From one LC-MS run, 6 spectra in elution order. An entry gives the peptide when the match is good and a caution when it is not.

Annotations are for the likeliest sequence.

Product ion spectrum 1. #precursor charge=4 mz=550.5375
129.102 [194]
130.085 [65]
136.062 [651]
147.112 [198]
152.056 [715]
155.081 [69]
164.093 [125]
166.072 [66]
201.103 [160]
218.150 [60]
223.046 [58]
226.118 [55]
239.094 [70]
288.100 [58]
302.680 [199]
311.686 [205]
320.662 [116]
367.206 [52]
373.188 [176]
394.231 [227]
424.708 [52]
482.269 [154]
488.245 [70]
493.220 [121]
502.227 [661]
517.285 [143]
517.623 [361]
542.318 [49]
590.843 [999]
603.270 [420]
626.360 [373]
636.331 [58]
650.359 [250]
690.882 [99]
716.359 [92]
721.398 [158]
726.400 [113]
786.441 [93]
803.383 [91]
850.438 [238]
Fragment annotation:
y1 +K	147.112
y2 +A	218.150
y11++	542.318
y12++ +P	590.843
y12+++	394.231
y13++ +A	626.360
y14++ +E	690.882
y15++ +A	726.400
y16+++ +V	517.623
b4	482.269
y1-H2O	129.102
y1-NH3	130.085
b3-H2O	367.206
b6-H3PO4	650.359
b7-H3PO4	721.398
b8-H3PO4	850.438
int. PQ	226.118
Putative peptide: ERVPS(+79.97)VAEAPQLRPAGTAAAK [fairly confident]
Modified residues: phosphorylation on S5; Intensity explained: 45%

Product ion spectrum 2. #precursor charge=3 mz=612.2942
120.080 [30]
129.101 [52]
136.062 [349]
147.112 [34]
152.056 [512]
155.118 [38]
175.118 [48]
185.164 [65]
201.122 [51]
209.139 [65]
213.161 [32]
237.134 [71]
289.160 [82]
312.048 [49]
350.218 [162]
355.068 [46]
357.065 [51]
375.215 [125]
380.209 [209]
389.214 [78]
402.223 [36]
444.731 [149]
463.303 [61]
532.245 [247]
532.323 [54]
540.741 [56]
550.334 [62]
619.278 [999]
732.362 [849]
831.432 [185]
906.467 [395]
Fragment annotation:
y1 +R	175.118
y3 +GG	289.160
y5 +NE	532.245
y6 +S	619.278
y7 +I	732.362
y8 +V	831.432
b2 +HV	237.134
b3 +I	350.218
b4 +L	463.303
b5 +S	550.334
b5-H2O	532.323
b8-H3PO4++	389.214
b9-H3PO4	906.467
a2	209.139
int. VI-CO	185.164
int. LS	201.122
int. VI	213.161
Putative peptide: HVILSGS(+79.97)TEVISNEGGR [leaning] / HVILSGST(+79.97)EVISNEGGR [doubtful]
Same sequence; the site is what is uncertain.

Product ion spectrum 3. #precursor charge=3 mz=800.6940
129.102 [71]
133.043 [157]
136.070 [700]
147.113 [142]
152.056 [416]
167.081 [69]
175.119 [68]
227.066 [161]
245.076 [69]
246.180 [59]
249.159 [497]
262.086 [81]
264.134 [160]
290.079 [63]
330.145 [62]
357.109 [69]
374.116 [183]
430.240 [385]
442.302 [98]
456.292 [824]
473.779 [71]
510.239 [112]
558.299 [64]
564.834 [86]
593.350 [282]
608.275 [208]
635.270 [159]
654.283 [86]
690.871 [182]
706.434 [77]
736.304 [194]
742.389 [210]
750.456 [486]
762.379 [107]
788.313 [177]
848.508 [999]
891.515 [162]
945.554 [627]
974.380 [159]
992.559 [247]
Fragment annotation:
y1 +R	175.119
y4 +PAI	456.292
y5 +H	593.350
y6 +L	706.434
y8 +GQ	891.515
y9 +T	992.559
y12++ +PYQ	690.871
a2	249.159
immonium C(cam)	133.043
Putative peptide: YLC(+57.02)EGTES(+79.97)PYQTGQLHPAIR [leaning] / YLC(+57.02)EGT(+79.97)ESPYQTGQLHPAIR [doubtful]
Same sequence; the site is what is uncertain.

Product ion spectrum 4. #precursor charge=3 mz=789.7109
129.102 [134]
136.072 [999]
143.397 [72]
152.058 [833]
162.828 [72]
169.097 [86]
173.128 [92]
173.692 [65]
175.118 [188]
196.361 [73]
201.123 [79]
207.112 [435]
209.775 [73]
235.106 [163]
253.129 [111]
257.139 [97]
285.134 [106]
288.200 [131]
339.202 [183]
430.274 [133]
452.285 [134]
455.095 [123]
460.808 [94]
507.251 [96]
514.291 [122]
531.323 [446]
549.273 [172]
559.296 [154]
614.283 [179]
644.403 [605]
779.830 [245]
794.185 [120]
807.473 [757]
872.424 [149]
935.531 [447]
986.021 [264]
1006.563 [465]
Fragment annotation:
y1 +R	175.118
y2 +L	288.200
y4 +AA	430.274
y5 +T	531.323
y6 +I	644.403
y7 +Y	807.473
y8 +Q	935.531
y9 +A	1006.563
b2 +YA	235.106
y5-NH3	514.291
a2	207.112
Putative peptide: YAGALRAS(+79.97)GEM(+15.99)ASAQYITAALR [leaning] / YAGALRASGEM(+15.99)AS(+79.97)AQYITAALR [doubtful]
Same sequence; the site is what is uncertain.

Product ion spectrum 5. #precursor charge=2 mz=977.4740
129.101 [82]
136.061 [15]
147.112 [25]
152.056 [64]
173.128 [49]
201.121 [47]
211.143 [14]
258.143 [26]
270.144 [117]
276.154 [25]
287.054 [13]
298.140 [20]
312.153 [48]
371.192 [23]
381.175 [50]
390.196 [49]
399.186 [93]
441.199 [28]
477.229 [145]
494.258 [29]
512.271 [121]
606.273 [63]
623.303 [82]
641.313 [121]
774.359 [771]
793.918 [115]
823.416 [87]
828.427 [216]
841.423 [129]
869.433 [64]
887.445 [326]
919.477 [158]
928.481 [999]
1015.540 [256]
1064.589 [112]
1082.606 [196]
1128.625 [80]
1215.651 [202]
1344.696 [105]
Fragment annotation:
y1 +K	147.112
y2 +E	276.154
y3 +N	390.196
y4 +S	477.229
y5 +E	606.273
y7 +PA	774.359
y8 +L	887.445
y9 +K	1015.540
y10 +L	1128.625
y11 +S	1215.651
y12 +E	1344.696
y14++ +EL	793.918
b2 +SL	201.121
y1-H2O	129.101
y2-H2O	258.143
y8-H2O	869.433
y15-H3PO4++	828.427
b3-H3PO4	270.144
b4-H3PO4	399.186
b5-H3PO4	512.271
b6-H3PO4	641.313
b8-H3PO4	841.423
b10-H3PO4	1082.606
a2	173.128
precursor-H3PO4++	928.481
int. LP	211.143
int. PAE	298.140
Putative peptide: SLS(+79.97)ELESLKLPAESNEK [confident]
Modified residues: phosphorylation on S3; Intensity explained: 86%

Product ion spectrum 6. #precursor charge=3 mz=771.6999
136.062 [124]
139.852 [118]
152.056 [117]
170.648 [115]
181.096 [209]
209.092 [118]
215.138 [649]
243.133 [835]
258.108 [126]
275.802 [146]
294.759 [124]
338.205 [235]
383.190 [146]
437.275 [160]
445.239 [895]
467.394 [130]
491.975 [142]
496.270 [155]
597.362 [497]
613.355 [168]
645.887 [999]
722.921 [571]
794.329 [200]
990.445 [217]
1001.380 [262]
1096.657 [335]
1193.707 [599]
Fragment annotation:
y4	445.239
y14++	794.329
b2 +EL	243.133
b6	613.355
y10-H3PO4	990.445
b3-H2O	338.205
b4-H2O	437.275
a2	215.138
int. QE	258.108
Putative peptide: ELLVSALQELESSTSNS(+79.97)PSNK [tentative] / ELLVSALQELESSTS(+79.97)NSPSNK [doubtful] / ELLVSALQELESST(+79.97)SNSPSNK [doubtful]
Same sequence; the site is what is uncertain.

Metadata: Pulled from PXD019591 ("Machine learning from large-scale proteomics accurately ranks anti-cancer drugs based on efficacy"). The sample is from Homo sapiens. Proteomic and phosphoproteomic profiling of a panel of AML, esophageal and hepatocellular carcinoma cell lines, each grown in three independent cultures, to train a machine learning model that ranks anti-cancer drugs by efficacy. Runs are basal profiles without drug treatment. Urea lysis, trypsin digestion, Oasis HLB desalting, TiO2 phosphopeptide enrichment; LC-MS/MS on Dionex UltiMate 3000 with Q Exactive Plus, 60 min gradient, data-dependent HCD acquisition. Experimental condition: material: cancer cell line. Digest: trypsin. Acquired on Q Exactive Plus.